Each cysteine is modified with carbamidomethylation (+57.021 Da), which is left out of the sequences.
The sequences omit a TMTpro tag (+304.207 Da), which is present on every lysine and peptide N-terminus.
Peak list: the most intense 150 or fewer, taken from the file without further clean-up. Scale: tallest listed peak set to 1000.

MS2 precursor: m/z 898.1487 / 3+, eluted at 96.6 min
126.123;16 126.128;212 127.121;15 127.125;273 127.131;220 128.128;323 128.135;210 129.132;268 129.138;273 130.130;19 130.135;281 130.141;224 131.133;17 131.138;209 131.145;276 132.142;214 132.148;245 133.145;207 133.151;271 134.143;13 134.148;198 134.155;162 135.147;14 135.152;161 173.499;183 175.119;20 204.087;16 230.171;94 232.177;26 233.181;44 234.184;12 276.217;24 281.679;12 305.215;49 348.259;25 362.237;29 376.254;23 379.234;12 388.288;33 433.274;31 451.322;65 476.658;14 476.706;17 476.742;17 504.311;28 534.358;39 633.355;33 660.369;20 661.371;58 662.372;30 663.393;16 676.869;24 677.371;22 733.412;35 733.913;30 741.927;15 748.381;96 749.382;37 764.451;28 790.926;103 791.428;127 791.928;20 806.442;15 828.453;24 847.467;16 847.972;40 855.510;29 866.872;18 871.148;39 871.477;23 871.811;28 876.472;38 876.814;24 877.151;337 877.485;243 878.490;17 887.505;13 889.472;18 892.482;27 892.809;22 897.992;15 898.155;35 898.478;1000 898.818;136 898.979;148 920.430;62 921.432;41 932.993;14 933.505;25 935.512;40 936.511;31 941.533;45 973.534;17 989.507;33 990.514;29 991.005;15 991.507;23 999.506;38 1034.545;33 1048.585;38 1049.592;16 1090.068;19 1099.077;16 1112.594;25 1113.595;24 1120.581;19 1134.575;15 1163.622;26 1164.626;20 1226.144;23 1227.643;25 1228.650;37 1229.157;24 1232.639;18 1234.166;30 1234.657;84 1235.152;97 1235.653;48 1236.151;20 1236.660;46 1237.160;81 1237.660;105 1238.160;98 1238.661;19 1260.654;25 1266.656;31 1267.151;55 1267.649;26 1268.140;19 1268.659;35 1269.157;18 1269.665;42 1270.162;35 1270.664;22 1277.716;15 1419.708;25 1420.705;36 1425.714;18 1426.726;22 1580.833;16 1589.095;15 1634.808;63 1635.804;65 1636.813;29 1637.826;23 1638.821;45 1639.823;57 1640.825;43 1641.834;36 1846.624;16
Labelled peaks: 126.123: tag reporter | 126.128: tag reporter | 127.121: tag reporter | 127.125: tag reporter | 127.131: tag reporter | 128.128: tag reporter | 128.135: tag reporter | 129.132: tag reporter | 129.138: tag reporter | 130.130: tag reporter | 130.135: tag reporter | 130.141: tag reporter | 131.133: tag reporter | 131.138: tag reporter | 131.145: tag reporter | 132.142: tag reporter | 132.148: tag reporter | 133.145: tag reporter | 133.151: tag reporter | 134.143: tag reporter | 134.148: tag reporter | 134.155: tag reporter | 135.147: tag reporter | 135.152: tag reporter | 305.215: intact tag | 362.237: b1 | 433.274: b2 | 451.322: y1 | 504.311: b3 | 534.358: y2-CH4SO | 633.355: b4 | 676.869: b8++ | 677.371: b8++ iso1 | 733.412: b9++ | 733.913: b9++ iso1 | 748.381: b5 | 749.382: b5 iso1 | 764.451: y4-CH4SO | 790.926: b10++ | 791.428: b10++ iso1 | 791.928: b10++ iso2 | 828.453: y4 | 847.467: b11++ | 876.814: p-CH4SO+++ | 878.490: y5-CH4SO | 892.482: p-NH3+++ | 892.809: p-NH3+++ iso1 | 898.155: p+++ | 920.430: b7 | 921.432: b7 iso1 | 932.993: b13++ | 935.512: y11-H2O++ | 999.506: y6 | 1112.594: y7 | 1113.595: y7 iso1 | 1163.622: y8-CH4SO | 1164.626: y8-CH4SO iso1 | 1580.833: b10
Peptide matches:
* GAAEDGDKLDIGNTEM[Oxidation]K (very high)
Calculated mass: 2691.4207 Da
Precursor mass error: +1.3 ppm
Cleavages seen: 12 of 16
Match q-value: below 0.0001
Taxon: Mus musculus
Neutral mass: 2691.424 Da
Residues the ladder does not order: G6-D7, G12-N13, T14-M16

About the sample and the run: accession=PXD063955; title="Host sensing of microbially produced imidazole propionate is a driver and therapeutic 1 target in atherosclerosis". The sample was obtained from Mus musculus. Proteins were cut into peptides with trypsin. The fragmentation method was HCD, and the measurements were made on Orbitrap Fusion.